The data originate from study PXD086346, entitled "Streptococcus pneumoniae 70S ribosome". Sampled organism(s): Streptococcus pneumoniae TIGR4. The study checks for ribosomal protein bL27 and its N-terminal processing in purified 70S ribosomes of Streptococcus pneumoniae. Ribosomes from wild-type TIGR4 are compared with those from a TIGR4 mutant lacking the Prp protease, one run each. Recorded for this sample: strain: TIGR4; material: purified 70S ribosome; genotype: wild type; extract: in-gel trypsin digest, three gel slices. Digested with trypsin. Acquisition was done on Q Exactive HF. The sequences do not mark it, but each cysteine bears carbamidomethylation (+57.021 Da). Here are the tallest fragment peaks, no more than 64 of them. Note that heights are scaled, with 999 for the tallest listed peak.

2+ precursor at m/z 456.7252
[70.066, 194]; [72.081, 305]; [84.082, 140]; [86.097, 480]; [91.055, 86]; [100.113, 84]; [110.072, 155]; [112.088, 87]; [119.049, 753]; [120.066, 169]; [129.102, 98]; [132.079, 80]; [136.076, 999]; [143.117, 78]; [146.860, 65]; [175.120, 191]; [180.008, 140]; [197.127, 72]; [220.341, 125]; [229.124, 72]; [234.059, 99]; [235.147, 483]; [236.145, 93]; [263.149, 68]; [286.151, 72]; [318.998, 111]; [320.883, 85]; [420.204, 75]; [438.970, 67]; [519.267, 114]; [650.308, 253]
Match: YVMVNMR, 0.95
Mods: none | Formula: C39H65N11O10S2 | Calculated mass: 911.4357 Da | Error: +0.1 ppm | Intensity explained: 43% | Species: Streptococcus pneumoniae | Measured neutral mass: 911.436 Da
Peak assignments: 72.081 = imm(V); 112.088 = imm(R-NH3); 136.076 = imm(Y); 175.120 = y_1; 235.147 = a_2; 420.204 = y_3; 519.267 = y_4; 650.308 = y_5